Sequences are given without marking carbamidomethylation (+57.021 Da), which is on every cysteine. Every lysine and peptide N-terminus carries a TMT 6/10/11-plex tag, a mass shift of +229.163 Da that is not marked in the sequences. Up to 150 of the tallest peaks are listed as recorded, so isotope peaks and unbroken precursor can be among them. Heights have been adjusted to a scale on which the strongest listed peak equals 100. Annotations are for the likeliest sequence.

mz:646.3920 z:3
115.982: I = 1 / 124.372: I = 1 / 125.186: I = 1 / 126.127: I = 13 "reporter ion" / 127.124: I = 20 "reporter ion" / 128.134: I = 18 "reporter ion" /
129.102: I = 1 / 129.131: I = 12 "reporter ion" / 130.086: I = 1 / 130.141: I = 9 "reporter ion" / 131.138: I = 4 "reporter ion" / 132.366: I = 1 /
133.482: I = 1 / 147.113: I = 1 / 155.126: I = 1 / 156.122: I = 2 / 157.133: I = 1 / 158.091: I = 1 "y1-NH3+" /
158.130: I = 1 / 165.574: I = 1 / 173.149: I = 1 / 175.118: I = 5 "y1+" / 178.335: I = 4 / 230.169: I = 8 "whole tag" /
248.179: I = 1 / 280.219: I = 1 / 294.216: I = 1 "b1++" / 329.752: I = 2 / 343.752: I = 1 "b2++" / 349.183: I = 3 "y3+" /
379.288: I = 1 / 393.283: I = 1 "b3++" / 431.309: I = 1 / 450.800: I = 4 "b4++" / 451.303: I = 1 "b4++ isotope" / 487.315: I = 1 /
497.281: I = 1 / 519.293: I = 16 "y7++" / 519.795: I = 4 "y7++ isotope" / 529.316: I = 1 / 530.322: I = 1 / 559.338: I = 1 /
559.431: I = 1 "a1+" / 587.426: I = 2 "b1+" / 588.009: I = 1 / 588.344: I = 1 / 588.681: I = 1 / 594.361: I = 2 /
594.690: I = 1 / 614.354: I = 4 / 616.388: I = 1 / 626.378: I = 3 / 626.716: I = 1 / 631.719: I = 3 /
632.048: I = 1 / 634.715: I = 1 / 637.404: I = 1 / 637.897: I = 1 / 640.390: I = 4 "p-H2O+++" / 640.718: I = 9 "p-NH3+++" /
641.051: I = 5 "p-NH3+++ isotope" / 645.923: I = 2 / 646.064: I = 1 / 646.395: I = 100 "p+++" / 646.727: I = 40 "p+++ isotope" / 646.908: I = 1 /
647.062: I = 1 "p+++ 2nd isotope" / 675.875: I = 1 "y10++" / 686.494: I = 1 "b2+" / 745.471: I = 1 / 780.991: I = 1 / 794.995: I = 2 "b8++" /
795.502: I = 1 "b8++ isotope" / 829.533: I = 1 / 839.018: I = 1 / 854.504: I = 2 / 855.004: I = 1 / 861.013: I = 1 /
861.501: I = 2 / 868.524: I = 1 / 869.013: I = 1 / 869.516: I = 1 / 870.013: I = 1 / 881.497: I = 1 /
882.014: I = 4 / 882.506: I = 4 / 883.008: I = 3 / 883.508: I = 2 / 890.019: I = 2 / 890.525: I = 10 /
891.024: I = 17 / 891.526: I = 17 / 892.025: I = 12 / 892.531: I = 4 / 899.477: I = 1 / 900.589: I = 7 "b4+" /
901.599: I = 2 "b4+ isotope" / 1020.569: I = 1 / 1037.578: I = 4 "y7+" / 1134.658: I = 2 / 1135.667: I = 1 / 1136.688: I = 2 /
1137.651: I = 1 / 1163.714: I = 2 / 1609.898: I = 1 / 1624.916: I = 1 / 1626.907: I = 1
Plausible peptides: {"KVVDTTKESSR": 0.99}
Modified residues: only the fixed ones | Monoisotopic mass: 1936.1562 Da | Bond coverage: 6 of 10 | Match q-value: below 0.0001 | Protein's organism: Homo sapiens | Order not fixed by the main ion series: T5-E8

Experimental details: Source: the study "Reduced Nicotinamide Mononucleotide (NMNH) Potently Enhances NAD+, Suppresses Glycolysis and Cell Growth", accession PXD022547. Sample source (organism): Homo sapiens. The sample: material: cultured cells. The peptides result from digestion with trypsin. The spectra come from Orbitrap Fusion Lumos, and fragmentation was by HCD.